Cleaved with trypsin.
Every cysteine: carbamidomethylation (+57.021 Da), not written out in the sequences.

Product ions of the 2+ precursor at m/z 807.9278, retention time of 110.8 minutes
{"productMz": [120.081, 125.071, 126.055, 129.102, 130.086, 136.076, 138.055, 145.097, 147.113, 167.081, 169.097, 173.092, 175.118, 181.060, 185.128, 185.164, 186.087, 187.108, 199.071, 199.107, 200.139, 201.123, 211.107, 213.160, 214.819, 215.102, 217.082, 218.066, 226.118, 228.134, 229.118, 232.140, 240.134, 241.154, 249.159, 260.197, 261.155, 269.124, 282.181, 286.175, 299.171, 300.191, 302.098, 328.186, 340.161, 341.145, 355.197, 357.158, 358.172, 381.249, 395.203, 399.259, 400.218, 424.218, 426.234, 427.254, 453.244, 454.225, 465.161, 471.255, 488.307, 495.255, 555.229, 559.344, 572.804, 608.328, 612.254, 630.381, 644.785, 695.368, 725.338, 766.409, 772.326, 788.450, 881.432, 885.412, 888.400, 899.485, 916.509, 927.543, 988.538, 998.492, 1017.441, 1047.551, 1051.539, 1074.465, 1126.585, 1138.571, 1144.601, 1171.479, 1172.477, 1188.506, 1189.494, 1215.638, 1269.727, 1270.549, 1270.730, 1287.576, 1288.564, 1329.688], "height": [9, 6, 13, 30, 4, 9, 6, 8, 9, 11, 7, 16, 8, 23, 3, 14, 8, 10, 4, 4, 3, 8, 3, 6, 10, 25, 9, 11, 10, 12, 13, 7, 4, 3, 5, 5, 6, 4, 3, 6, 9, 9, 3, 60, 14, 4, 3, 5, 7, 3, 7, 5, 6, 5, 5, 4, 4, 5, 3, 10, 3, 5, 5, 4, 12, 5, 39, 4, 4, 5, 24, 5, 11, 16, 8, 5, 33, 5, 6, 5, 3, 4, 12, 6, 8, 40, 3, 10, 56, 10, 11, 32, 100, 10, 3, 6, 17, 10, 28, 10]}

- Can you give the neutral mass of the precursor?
  Using (m/z − 1.00728) × 2, the mass is 1613.841 Da.

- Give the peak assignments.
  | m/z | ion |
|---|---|
| 147.11 | y_1 +K |
| 260.20 | y_2 +I |
| 488.31 | y_4 +DI |
| 559.34 | y_5 +A |
| 630.38 | y_6 +A |
| 788.45 | y_8 +GT |
| 916.51 | y_9 +Q |
| 1047.55 | y_10 +M |
| 1144.60 | y_11 +P |
| 572.80 | y_11(2+) |
| 1215.64 | y_12 +A |
| 608.33 | y_12(2+) |
| 1329.69 | y_13 +N |
| 173.09 | b_2 +TA |
| 286.18 | b_3 +I |
| 400.22 | b_4 +N |
| 471.26 | b_5 +A |
| 129.10 | y_1-18 |
| 130.09 | y_1-17 |
| 899.49 | y_9-17 |
| 1126.59 | y_11-18 |
| 453.24 | b_5-18 |
| 454.23 | b_5-17 |
| 145.10 | a_2 |

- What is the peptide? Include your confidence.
  TAINAPMQGTAADIIK 0.99

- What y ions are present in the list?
  y1, y2, y4, y5, y6, y8, y9, y10, y11, y12 and y13.

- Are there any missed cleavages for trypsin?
  No, none.

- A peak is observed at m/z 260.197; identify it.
  The peak at m/z 260.197 is the ion y_2, which here means the last 2 residues (IK), charge 1+.